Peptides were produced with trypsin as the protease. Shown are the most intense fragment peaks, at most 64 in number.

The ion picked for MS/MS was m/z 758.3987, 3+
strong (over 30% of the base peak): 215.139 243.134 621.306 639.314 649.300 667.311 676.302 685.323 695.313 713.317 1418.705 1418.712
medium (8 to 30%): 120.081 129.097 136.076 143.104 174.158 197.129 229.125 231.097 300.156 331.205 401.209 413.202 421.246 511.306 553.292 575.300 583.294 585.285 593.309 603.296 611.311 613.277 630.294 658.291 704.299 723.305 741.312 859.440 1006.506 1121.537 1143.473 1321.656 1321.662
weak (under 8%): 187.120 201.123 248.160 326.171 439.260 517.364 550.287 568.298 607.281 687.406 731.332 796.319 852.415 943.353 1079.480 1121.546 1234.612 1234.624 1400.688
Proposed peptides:
1. EILTEVAVPSIDFYLHDGVR: 0.90
Chemical formula: C104H161N25O32; Precursor error: +0.1 ppm; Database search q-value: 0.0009; Neutral mass: 2272.174 Da; Order taken from the database: E1-I2, L3-V8, Y14-L15, H16-D17, G18-R20
Annotation:
immonium F: 120.081
immonium Y: 136.076
a2: 215.139
b2: 243.134
internal-EVA: 300.156
y3: 331.205
internal-PSID: 413.202
b5-H2O: 568.298
y5: 583.294
y7: 859.440
y8: 1006.506
y9: 1121.537
y10: 1234.624
y11: 1321.656
y12-H2O: 1400.688
y12: 1418.705